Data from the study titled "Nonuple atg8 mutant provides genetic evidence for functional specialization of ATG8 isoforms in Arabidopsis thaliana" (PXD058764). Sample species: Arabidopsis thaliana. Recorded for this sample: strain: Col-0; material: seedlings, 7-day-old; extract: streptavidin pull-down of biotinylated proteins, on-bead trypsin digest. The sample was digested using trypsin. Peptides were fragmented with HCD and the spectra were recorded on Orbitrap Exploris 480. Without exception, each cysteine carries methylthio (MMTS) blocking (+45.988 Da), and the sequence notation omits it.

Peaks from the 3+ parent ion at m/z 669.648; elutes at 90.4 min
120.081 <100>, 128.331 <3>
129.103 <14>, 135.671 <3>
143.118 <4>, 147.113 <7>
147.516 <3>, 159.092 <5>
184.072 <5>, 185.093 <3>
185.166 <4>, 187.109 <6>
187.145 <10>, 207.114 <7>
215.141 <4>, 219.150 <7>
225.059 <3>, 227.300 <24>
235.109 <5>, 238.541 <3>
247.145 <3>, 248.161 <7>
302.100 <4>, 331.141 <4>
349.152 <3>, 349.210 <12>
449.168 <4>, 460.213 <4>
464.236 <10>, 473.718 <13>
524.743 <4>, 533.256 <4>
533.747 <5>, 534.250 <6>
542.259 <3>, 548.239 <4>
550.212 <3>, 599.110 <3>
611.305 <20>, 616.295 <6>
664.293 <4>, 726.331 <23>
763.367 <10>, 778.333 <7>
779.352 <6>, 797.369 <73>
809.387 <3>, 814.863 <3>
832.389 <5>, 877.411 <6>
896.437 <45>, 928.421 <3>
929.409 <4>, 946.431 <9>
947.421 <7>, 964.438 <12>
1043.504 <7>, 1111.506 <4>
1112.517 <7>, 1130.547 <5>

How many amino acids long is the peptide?
Length: 18 residues.

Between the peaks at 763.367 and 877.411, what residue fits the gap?
A residue mass of 114.043, that of asparagine (N), matches the observed gap of 114.044.

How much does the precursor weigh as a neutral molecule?
The m/z less the proton mass (1.00728), all multiplied by 3, is 2005.922 Da.

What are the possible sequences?
VSKDDAFNSFVADFDTTK
Estimated confidence: 0.99

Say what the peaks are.
imm. F at 120.081, y1-H2O at 129.103, y1 at 147.113, b2 at 187.109, internal SF-CO at 207.114, internal FV-CO at 219.150, internal SF at 235.109, internal FV at 247.145, y2 at 248.161, internal DDA at 302.100, internal FNS-H2O at 331.141, internal FNS at 349.152, y3 at 349.210, internal DDAF at 449.168, y4 at 464.236, b9-H2O++ at 473.718, y5 at 611.305, b6 at 616.295, y6 at 726.331, b7 at 763.367, y7-H2O at 779.352, y7 at 797.369, b8 at 877.411, y8 at 896.437, b9-H2O at 946.431, b9-NH3 at 947.421, b9 at 964.438, y9 at 1043.504, b10 at 1111.506, y10 at 1130.547

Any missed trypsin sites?
Missed cleavage count: 1; located after K3.

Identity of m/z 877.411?
m/z 877.411: b8, the first 8 residues (VSKDDAFN), charge 1+.